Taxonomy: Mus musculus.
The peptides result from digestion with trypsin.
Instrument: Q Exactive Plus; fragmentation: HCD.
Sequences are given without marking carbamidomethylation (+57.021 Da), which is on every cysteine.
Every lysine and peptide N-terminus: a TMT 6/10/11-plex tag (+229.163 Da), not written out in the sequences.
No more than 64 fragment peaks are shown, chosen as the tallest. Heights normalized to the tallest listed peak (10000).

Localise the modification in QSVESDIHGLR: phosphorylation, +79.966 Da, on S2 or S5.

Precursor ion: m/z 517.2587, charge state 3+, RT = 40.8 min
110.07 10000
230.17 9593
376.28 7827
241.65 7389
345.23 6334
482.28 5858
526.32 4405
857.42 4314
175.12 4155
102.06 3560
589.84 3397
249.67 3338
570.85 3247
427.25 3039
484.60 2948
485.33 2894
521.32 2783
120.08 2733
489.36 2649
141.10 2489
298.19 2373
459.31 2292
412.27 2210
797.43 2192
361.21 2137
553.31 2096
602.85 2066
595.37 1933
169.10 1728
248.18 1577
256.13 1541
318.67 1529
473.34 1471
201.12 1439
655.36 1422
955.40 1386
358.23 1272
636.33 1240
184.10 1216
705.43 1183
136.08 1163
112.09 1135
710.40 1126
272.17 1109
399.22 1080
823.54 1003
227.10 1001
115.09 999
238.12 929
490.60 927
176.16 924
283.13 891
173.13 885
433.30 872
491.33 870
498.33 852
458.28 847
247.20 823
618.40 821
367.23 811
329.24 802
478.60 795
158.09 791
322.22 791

site: S2 | peptide: QS(ph)VESDIHGLR. The site that agrees with y7^2 at 399.22 and y7 at 797.43 is S2 and not S5.

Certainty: 0.99
Fragment assignments:
* 102.06 = immonium E
* 110.07 = immonium H
* 112.09 = immonium R-NH3
* 158.09 = y1-NH3
* 175.12 = y1
* 230.17 = whole tag
* 241.65 = y4^2
* 298.19 = y5^2
* 345.23 = y3
* 358.23 = b1
* 399.22 = y7^2
* 427.25 = b2-H3PO4
* 482.28 = y4
* 484.60 = p-H3PO4^3
* 526.32 = b3-H3PO4
* 595.37 = y5
* 655.36 = b4-H3PO4
* 710.40 = y6
* 797.43 = y7
* 857.42 = b6-H3PO4
* 955.40 = b6